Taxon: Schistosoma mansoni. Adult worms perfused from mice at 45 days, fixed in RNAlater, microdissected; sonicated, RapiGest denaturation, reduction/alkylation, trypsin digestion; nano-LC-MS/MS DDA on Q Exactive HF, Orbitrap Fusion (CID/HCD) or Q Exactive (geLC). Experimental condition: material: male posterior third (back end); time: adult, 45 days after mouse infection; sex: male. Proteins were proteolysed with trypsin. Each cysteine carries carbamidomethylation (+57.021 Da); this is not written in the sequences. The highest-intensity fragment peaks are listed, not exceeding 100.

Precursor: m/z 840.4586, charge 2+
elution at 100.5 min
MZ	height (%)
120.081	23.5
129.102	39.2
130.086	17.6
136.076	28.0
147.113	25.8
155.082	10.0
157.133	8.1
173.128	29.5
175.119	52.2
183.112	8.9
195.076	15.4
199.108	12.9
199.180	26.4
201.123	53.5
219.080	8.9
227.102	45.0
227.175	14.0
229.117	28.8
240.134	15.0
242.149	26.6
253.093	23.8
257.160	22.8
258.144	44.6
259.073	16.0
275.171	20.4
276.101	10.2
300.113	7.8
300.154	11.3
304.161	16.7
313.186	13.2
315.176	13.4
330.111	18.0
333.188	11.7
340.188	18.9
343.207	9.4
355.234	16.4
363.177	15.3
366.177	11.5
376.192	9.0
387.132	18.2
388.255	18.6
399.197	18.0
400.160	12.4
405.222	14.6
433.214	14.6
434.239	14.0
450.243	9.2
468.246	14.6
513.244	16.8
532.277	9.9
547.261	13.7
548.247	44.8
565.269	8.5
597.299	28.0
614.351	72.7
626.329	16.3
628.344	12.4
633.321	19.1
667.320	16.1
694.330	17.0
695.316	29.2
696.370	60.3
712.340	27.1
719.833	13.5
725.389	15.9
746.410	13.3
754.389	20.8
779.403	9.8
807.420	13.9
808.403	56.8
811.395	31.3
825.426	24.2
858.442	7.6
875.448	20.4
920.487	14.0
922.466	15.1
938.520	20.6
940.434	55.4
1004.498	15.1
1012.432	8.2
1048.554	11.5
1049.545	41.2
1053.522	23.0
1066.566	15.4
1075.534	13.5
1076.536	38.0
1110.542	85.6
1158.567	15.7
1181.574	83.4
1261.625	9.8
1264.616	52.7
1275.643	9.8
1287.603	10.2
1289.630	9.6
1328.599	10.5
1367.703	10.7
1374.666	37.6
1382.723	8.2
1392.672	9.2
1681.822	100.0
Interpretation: QAIHDFILQPEIQK
Confidence: 98%
Lower-ranked matches: none
Theoretical neutral mass: 1678.9043 Da
Error: -1.0 ppm
Bonds covered: 9 of 13
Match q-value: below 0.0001
Precursor neutral mass: 1678.903 Da
Stretches of unproven order: Q1-I3, L8-Q9, P10-E11
Ions assigned: 147.113: y1 | 275.171: y2 | 388.255: y3 | 614.351: y5 | 313.186: b3 | 450.243: b4 | 565.269: b5 | 712.340: b6 | 825.426: b7 | 1066.566: b9 | 129.102: y1-H2O | 130.086: y1-NH3 | 257.160: y2-H2O | 258.144: y2-NH3 | 725.389: y6-NH3 | 433.214: b4-NH3 | 547.261: b5-H2O | 548.247: b5-NH3 | 694.330: b6-H2O | 695.316: b6-NH3 | 807.420: b7-H2O | 808.403: b7-NH3 | 920.487: b8-H2O | 1048.554: b9-H2O | 1049.545: b9-NH3 | 1275.643: b11-NH3 | 340.188: int PEI | 355.234: int ILQ | 366.177: int IHD | 400.160: int HDF | 468.246: int LQPE | 513.244: int IHDF | 120.081: imm F